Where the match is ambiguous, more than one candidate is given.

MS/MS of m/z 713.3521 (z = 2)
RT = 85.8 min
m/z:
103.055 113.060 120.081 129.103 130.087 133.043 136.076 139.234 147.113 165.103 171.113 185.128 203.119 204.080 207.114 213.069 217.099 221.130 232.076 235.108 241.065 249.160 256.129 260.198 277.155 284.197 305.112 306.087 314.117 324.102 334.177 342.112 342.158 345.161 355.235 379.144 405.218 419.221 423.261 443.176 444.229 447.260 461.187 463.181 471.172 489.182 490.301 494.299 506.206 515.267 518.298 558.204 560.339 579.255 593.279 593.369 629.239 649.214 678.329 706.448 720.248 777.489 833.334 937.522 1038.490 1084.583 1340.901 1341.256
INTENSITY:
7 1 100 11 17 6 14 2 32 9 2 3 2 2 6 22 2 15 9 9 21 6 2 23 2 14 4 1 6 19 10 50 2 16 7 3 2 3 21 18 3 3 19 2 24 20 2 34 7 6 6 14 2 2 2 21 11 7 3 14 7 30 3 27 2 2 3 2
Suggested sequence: C[+39.9949]PTFC[+57.0215]ALVAYIK
P(correct): 75%
Neutral mass: 1424.690 Da
Peak identities: 120.08 -> Imm-F, 129.10 -> y1-H2O, 130.09 -> y1-NH3, 133.04 -> Imm-C(cam), 136.08 -> Imm-Y, 147.11 -> y1, 171.11 -> int. VA, 185.13 -> int. AL, 204.08 -> int. C[+57.0215]A-CO, 207.11 -> int. AY-CO, 213.07 -> a2, 232.08 -> int. C[+57.0215]A, 235.11 -> int. AY, 241.07 -> b2, 249.16 -> int. YI-CO, 260.20 -> y2, 277.16 -> int. YI, 284.20 -> int. ALV, 314.12 -> a3, 324.10 -> b3-H2O, 334.18 -> int. VAY, 342.11 -> b3, 345.16 -> int. C[+57.0215]AL, 355.24 -> int. ALVA, 379.14 -> int. FC[+57.0215]A, 423.26 -> y3, 444.23 -> int. C[+57.0215]ALV, 447.26 -> int. LVAY, 461.19 -> a4, 471.17 -> b4-H2O, 489.18 -> b4, 494.30 -> y4, 506.21 -> int. PTFC[+57.0215], 593.37 -> y5, 649.21 -> b5, 706.45 -> y6, 720.25 -> b6, 777.49 -> y7, 833.33 -> b7, 937.52 -> y8, 1084.58 -> y9

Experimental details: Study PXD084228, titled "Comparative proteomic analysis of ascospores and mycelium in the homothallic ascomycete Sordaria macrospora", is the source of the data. Sample origin: Sordaria macrospora. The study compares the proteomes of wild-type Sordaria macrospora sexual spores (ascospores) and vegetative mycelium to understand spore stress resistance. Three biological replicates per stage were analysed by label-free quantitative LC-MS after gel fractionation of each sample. Mycelium (liquid SWG, 4 days) or ascospores (solid SWG, 9-12 days) ground in liquid nitrogen, lysed; 12% SDS-PAGE lanes cut into 6 slices, in-gel digestion, C18 STAGE tips; nanoLC C18 on Q Exactive HF, data-dependent top-10 HCD. Sample details: genotype: wild type; medium: SWG medium. Digested with trypsin. Data were collected with HCD fragmentation on Q Exactive HF.